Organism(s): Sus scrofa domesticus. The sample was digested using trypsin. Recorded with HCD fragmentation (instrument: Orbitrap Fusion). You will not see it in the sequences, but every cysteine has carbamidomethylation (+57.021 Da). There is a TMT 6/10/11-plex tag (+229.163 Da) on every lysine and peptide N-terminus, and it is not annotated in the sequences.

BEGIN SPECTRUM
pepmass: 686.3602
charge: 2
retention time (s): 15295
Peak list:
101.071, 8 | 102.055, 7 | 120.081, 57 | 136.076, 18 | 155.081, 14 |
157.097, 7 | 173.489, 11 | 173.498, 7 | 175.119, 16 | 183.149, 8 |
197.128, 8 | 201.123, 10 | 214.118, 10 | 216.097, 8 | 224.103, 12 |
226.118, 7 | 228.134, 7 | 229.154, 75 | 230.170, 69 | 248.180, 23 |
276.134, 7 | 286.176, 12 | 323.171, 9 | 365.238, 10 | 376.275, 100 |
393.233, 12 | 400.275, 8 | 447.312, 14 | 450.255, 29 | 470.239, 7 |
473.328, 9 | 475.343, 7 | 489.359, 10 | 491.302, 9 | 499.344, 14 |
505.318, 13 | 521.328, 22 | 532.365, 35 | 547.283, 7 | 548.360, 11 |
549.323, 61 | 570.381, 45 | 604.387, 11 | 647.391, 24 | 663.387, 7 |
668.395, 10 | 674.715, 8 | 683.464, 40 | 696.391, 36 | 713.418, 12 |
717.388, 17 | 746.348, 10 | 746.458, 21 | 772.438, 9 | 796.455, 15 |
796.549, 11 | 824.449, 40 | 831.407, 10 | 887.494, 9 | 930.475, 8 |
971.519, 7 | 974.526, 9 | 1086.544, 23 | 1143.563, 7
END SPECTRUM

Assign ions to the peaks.
y2: 229.154
y3: 286.176
b1: 393.233
b2: 450.255
b3: 549.323
b4: 696.391
b5: 824.449
b6: 971.519
b7: 1086.544
b8: 1143.563
a1: 365.238
a3: 521.328
a4: 668.395
a5: 796.455
imm(Q): 101.071
imm(F): 120.081
imm(Y): 136.076
cleaved tag: 230.170

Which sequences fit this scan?
YGVFQFDGPL (99%)
Looks chimeric with: GLVAIITGGASGLGLATAER, 3+, precursor 686.07. Ions: y1 175.119, b2 400.275, b3 499.344, y5 547.283, b4 570.381, b5 683.464, y7 717.388, b6 796.549, y9 887.494, y10 974.526